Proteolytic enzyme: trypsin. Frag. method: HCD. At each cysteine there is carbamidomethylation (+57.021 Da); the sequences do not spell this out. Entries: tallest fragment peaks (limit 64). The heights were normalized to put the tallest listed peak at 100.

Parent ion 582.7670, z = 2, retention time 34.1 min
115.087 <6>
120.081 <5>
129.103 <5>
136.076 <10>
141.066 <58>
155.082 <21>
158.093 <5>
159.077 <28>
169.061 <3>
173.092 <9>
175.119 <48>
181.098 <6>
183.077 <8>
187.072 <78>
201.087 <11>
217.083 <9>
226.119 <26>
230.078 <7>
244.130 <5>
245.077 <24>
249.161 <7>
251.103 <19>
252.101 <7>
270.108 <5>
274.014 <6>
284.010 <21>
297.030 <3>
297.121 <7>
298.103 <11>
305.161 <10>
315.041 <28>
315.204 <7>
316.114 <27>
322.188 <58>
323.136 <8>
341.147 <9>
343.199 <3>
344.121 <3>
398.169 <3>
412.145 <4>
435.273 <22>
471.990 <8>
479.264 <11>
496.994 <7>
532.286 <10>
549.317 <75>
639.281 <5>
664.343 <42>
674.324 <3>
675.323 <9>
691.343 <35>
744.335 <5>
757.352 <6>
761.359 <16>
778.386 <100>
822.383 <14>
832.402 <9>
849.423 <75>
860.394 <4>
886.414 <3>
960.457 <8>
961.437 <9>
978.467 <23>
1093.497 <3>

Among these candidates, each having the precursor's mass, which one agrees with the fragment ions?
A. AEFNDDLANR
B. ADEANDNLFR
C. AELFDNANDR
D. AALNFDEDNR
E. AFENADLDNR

Best fit: B
b and y ions matched: 3 for A, 11 for B, 4 for C, 4 for D and 3 for E.

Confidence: 99%
Annotated peaks:
- y6+, 778.386
- b2+, 187.072
- y7+, 849.423
- y4+, 549.317
- y2+, 322.188
- y1+, 175.119
- y5+, 664.343
- a2+, 159.077
- b3+, 316.114
- int(DE), 245.077
- y8+, 978.467
- y3+, 435.273
- y6-NH3+, 761.359
- b3-H2O+, 298.103
- int(EA), 201.087
- y2-NH3+, 305.161
- y4-NH3+, 532.286
- y7-NH3+, 832.402
- int(EA-CO), 173.092
- int(DE-CO), 217.083
- y8-NH3+, 961.437
- int(EA-H2O), 183.077
- y8-H2O+, 960.457
- int(ND), 230.078
- y1-NH3+, 158.093
- imm F, 120.081
- y9+, 1093.497
- b2-H2O+, 169.061
- int(NDN), 344.121